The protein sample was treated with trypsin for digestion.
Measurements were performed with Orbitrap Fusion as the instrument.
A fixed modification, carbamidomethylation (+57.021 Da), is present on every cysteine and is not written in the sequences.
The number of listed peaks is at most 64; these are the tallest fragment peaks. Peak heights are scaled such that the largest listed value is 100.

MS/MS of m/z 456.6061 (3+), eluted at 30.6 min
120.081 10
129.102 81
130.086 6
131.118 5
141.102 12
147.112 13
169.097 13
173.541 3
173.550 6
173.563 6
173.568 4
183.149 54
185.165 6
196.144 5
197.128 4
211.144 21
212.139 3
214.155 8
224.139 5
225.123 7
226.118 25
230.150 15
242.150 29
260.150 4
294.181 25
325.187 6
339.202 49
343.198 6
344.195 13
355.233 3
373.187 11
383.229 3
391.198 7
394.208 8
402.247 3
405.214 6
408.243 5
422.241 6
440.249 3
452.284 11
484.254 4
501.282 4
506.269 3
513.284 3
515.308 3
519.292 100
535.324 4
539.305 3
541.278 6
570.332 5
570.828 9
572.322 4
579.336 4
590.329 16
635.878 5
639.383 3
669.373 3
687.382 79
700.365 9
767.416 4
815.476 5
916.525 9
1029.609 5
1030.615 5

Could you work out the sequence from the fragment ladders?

Precursor at m/z 456.6061 and 3+, hence neutral mass 1366.796 Da.

y ions, from the C-terminus, starting at water plus a proton (19.018):
y1 147.112: +128.094 = K
y2 294.181: +147.069 = F
y3 422.241: +128.060 = Q
y4 519.292: +97.051 = P
y5 590.329: +71.037 = A
y6 687.382: +97.053 = P
y7 815.476: +128.094 = K
y8 916.525: +101.049 = T
y9 1029.609: +113.084 = L/I
How far from the last y ion to MH+? 338.19 = an open gap

In the b series, reading runs from the N-terminus and begins at a proton (1.007):
b2 211.144: +210.137 = a gap consistent with L/I + P
b3 339.202: +128.058 = Q
b4 452.284: +113.082 = L/I

Combined: {210.137}QLTKPAPQFK. These steps give only the mass of each gap. Leu and Ile weigh the same, so both are written L.

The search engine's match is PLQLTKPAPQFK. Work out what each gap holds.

PL accounts for the 210.137 gap (calc. 210.137).
The peptide's calculated mass is 1366.797 Da.

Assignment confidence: 0.99
Labelled peaks:
imm F	120.081
y1-H2O	129.102
y1-NH3	130.086
internal-PA-CO	141.102
y1	147.112
internal-PA	169.097
a2	183.149
b2	211.144
internal-TK-H2O	212.139
internal-LQ-CO	214.155
internal-PQ	226.118
internal-TK	230.150
internal-LQ	242.150
y4^2+	260.150
y2	294.181
internal-QLT-H2O	325.187
b3	339.202
internal-QLT	343.198
y6^2+	344.195
internal-LQL	355.233
internal-PQF	373.187
internal-PAPQ	394.208
y3-NH3	405.214
y7^2+	408.243
y3	422.241
b4	452.284
y4-H2O	501.282
y9^2+	515.308
y4	519.292
b5-H2O	535.324
internal-PAPQF	541.278
y10-H2O^2+	570.332
y10-NH3^2+	570.828
y10^2+	579.336
y5	590.329
y11^2+	635.878
y6	687.382
y7	815.476
y8	916.525
y9	1029.609
y9 iso1	1030.615